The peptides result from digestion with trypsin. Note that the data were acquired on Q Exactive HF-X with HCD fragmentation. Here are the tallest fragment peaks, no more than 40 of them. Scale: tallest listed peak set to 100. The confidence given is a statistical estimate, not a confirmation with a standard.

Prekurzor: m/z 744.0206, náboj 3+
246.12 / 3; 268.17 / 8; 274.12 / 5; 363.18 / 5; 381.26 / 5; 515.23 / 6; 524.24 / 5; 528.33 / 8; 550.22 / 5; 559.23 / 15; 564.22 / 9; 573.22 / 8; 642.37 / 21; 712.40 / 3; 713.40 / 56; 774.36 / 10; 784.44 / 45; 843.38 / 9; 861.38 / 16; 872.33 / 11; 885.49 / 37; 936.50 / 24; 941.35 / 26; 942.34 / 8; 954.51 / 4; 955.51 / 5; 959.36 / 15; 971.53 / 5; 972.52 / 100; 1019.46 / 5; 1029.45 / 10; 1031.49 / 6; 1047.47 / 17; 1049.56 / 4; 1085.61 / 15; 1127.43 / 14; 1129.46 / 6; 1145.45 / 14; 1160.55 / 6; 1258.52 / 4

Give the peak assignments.
y2+ (268.17); y3+ (381.26); y4+ (528.33); y5+ (642.37); y6+ (713.40); y7+ (784.44); y8+ (885.49); y9+ (972.52); y10+ (1085.61); b9+ (872.33); b10+ (959.36); b11+ (1145.45); b11++ (573.22); b12+ (1258.52); y9-H2O+ (954.51); b4-H3PO4+ (363.18); b9-H3PO4+ (774.36); b10-H3PO4+ (861.38); b10-H2O+ (941.35); b11-H3PO4+ (1047.47); b11-H2O+ (1127.43); b11-H3PO4++ (524.24); b11-H2O++ (564.22); b12-H3PO4+ (1160.55); internal SW-CO (246.12); internal SW (274.12); y9-H2O+ 13C (955.51)

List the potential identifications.
1) VGS[+79.9663]HPEGGASWLSTAANFLSR[+6.0201], 0.99

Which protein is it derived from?
Armadillo repeat-containing protein 1 (ARMC1, Q9NVT9), residues 258 to 278.

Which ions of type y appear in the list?
y2, y3, y4, y5, y6, y7, y8, y9 and y10.

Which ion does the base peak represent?
At m/z 972.52: y9+, corresponding to the last 9 residues (STAANFLSR), charge 1+.

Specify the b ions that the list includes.
b9, b10, b11 and b12.